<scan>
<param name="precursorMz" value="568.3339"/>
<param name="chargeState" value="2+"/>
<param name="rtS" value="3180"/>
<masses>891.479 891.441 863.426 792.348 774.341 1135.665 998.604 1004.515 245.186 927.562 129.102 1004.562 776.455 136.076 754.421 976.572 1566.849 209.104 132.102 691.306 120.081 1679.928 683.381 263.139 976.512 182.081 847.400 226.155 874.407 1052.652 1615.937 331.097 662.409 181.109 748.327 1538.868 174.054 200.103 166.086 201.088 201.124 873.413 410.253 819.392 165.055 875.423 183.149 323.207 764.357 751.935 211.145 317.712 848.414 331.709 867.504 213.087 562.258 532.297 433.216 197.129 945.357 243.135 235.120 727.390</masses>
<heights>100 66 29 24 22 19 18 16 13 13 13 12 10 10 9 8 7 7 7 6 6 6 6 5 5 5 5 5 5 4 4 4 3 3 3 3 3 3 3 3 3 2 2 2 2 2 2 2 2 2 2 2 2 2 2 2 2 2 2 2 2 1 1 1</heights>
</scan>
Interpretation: HAARIINDLL
Confidence: high, 99%
Close rivals: nothing close
PTMs: none
Error: +2.0 ppm
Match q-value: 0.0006
Organism: Homo sapiens
Precursor neutral mass: 1134.653 Da
Residues the ladder does not order: A3-I6
Peak identities:
  132.102 y1
  245.186 y2
  927.562 y8
  998.604 y9
  209.104 b2
  662.409 b6
  331.709 b6^2
  776.455 b7
  891.479 b8
  1004.562 b9
  532.297 b5-NH3
  181.109 a2
  976.572 a9
  1135.665 parent

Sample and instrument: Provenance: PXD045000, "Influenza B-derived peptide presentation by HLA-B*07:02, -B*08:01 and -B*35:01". Biological source: Homo sapiens. Conditions of this sample: strain: C1R.B*35:01; material: B-lymphoblastoid cells; genotype: transfected with HLA-B*35:01; treatment: uninfected; extract: HLA class I peptides immunopurified with W6/32 antibody; fraction: pool 5. Digestion protocol: none (no protease). Run on Q Exactive.